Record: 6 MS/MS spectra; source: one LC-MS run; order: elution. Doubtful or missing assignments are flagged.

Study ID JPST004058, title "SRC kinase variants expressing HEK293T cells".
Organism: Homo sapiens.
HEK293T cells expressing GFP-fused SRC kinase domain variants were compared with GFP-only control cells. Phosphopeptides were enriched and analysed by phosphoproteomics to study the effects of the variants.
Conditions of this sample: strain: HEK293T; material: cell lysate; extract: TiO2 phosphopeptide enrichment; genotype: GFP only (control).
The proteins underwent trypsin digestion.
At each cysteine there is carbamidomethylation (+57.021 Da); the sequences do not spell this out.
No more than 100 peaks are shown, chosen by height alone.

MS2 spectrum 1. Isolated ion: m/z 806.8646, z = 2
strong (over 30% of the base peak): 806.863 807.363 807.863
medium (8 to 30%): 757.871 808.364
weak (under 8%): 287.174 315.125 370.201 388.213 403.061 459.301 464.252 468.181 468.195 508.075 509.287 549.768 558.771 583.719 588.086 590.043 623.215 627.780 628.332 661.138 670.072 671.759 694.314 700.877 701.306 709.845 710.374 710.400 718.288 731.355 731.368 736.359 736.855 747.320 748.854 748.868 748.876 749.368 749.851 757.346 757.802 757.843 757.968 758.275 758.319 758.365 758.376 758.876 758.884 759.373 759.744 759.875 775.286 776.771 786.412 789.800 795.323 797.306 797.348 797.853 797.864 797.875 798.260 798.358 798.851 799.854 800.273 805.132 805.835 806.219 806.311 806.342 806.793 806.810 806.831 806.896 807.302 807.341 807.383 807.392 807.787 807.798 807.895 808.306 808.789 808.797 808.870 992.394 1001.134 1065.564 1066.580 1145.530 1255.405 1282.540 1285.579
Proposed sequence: KGTT[Phospho]PPRS[Phospho]PEASPK
Match confidence: 0.60
Other possibilities: KGT[Phospho]TPPRS[Phospho]PEASPK - 0.25
Too few site-determining ions to place the modification firmly.
From protein: Junctophilin-1 (JPH1, Q9HDC5) | Protein positions: 458-471
Peak annotations, taking the likeliest candidate: 806.863 p++, 757.871 p-H3PO4++, 468.181 b4, 797.864 p-H2O++, 628.332 y6, 287.174 b3, 370.201 b4-H3PO4, 1145.530 y10, 1282.540 b11, 795.323 y7

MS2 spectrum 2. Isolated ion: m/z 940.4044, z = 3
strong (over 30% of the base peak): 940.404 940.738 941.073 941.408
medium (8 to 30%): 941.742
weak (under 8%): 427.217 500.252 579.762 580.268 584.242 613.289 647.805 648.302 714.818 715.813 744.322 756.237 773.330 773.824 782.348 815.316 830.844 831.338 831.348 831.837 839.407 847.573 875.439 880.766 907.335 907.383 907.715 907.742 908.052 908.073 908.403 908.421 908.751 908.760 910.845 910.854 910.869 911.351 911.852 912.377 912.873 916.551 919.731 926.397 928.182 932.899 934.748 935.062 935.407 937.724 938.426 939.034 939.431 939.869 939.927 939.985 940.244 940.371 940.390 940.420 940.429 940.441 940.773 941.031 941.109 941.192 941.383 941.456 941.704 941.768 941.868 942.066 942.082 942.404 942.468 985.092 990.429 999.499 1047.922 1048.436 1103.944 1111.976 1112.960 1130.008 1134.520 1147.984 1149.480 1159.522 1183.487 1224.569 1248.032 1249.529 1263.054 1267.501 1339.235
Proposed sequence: VPEEAAQDRPMS[Phospho]PGDCPPETTETPK
Match confidence: 0.99
From protein: Probable splicing factor YJU2B (YJU2B, P13994) | Protein positions: 321-345
Peak annotations: 940.404 p+++, 907.742 p-H3PO4+++, 580.268 y10++, 908.403 p-H3PO4+++ M+2, 908.073 p-H3PO4+++ M+1, 714.818 y13++, 500.252 y9++, 911.351 b16++ M+1, 1159.522 y10, 912.873 y16++ M+1, 999.499 y9, 910.854 b16++, 773.330 b14++, 830.844 b15++, 907.383 y24+++, 990.429 y17++, 1263.054 y23-H3PO4++, 912.377 y16++, 1047.922 y18++, 1224.569 b11, 911.852 b16++ M+2, 831.348 b15++ M+1, 1111.976 y19++

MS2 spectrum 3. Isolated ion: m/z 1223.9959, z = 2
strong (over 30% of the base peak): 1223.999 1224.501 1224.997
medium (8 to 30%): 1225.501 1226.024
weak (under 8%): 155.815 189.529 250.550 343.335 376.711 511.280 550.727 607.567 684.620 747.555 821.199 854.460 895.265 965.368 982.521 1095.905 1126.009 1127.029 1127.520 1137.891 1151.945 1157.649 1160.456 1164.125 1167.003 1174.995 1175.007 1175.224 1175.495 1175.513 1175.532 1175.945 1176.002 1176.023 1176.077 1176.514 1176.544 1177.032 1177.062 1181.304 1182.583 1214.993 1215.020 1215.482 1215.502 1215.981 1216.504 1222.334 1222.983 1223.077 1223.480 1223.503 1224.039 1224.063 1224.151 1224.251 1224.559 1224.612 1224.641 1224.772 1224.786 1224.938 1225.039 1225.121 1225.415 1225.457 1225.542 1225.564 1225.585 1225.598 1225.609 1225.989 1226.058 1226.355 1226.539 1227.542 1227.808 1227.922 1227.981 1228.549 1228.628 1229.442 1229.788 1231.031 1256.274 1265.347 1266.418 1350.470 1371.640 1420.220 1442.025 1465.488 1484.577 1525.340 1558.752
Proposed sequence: KNES[Phospho]S[Phospho]DEISDAEQMPQHTLK
Match confidence: 0.65
Other possibilities: KNESS[Phospho]DEIS[Phospho]DAEQMPQHTLK - 0.15; KNES[Phospho]SDEIS[Phospho]DAEQMPQHTLK - 0.10
Too few site-determining ions to place the modification firmly.
From protein: Chromodomain-helicase-DNA-binding protein 9 (CHD9, Q3L8U1) | Protein positions: 608-627
Peak annotations, taking the likeliest candidate: 1223.999 p++, 1215.502 p-H2O++ M+1, 1214.993 p-H2O++, 965.368 b8-H3PO4, 854.460 y7, 1182.583 y10, 1465.488 b12, 982.521 y8, 1175.007 p-H3PO4++

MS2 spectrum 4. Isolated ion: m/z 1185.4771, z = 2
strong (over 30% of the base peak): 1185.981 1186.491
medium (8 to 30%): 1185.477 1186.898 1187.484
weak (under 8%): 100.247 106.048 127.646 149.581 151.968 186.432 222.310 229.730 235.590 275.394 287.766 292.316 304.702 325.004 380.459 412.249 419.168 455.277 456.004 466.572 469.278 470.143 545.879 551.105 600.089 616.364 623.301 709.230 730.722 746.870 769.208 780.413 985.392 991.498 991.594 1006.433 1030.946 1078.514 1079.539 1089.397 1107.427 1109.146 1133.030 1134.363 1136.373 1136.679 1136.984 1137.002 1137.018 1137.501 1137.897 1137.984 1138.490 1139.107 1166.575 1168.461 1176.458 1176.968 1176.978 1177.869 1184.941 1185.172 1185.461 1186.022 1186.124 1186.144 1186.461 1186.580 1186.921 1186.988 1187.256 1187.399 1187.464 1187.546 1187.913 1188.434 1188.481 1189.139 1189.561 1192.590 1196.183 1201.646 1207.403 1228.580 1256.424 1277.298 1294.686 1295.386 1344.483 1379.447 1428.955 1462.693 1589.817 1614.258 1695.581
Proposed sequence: FNSESESGS[Phospho]EASSPDYFGPPAK
Match confidence: 0.25
Other possibilities: FNSESES[Phospho]GSEASSPDYFGPPAK - 0.20; FNSESESGSEAS[Phospho]SPDYFGPPAK - 0.15; FNSES[Phospho]ESGSEASSPDYFGPPAK - 0.15
Too few site-determining ions to place the modification firmly.
Peak annotations, taking the likeliest candidate: 1185.477 p++, 469.278 y5, 1176.978 p-NH3++, 1176.458 p-H2O++, 412.249 y4, 991.498 y9, 1134.363 b10, 1176.968 p-H2O++ M+1, 1107.427 b11-H3PO4, 1379.447 b13, 1078.514 y10

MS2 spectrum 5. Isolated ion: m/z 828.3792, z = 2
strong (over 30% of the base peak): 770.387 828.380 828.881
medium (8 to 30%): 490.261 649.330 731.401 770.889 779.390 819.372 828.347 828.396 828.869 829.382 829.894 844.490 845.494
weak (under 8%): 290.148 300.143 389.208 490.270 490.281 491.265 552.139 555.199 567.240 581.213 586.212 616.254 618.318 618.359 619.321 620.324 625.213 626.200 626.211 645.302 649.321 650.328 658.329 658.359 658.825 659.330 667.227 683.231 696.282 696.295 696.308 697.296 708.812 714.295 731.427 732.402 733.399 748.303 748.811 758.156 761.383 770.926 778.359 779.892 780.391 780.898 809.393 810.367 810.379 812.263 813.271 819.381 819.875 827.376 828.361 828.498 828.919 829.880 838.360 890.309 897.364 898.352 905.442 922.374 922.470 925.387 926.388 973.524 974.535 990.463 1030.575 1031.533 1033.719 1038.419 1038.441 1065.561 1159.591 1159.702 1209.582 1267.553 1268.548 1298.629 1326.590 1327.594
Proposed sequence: LESS[Phospho]EGEIIQTVDR
Match confidence: 0.90
Other possibilities: LES[Phospho]SEGEIIQTVDR - 0.05
Too few site-determining ions to place the modification firmly.
From protein: Protein SCAF11 (SCAF11, Q99590) | Protein positions: 611-624
Peak annotations, taking the likeliest candidate: 828.380 p++, 731.401 y6, 490.261 y4, 844.490 y7, 779.390 p-H3PO4++, 819.372 p-H2O++, 845.494 y7 M+1, 618.318 y5, 812.263 b7, 1038.441 b9, 819.875 p-H2O++ M+1, 626.200 b5, 732.402 y6 M+1, 780.898 p-H3PO4++ M+3, 813.271 b7 M+1, 973.524 y8, 290.148 y2, 779.892 p-H3PO4++ M+1, 714.295 b7-H3PO4, 733.399 y6 M+2, 619.321 y5 M+1, 974.535 y8 M+1, 1267.553 b11, 780.391 p-H3PO4++ M+2, 389.208 y3, 683.231 b6, 1326.590 y11, 1159.591 y10, 620.324 y5 M+2, 1268.548 b11 M+1, 658.329 y12-H3PO4++, 1327.594 y11 M+1, 491.265 y4 M+1

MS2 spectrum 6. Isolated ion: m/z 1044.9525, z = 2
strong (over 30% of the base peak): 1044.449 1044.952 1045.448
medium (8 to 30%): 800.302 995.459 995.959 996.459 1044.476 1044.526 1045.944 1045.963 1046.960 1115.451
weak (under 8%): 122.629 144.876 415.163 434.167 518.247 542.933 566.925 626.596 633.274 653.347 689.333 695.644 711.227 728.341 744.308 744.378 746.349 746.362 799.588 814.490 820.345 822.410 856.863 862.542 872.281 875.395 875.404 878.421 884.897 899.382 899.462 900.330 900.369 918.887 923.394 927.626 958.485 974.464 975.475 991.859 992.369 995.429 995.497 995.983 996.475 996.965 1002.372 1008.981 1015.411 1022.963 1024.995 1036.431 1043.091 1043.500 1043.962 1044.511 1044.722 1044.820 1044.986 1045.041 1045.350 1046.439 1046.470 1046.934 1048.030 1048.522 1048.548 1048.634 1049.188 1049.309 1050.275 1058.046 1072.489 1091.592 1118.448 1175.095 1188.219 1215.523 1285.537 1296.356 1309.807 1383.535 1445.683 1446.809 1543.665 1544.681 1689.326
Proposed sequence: SDTEISLEVTDVEES[Phospho]VEK
Match confidence: 0.90
From protein: Rab proteins geranylgeranyltransferase component A 2 (CHML, P26374) | Protein positions: 161-178
Peak annotations: 1044.952 p++, 996.459 p-H3PO4++ M+1, 800.302 y6, 995.959 p-H3PO4++, 1115.451 y9, 1036.431 p-NH3++, 633.274 b6, 996.965 p-H3PO4++ M+2, 746.362 b7, 728.341 b7-H2O, 884.897 y15-NH3++, 974.464 b9, 1543.665 y13, 899.382 y7, 1544.681 y13 M+1, 875.395 b8, 1445.683 y13-H3PO4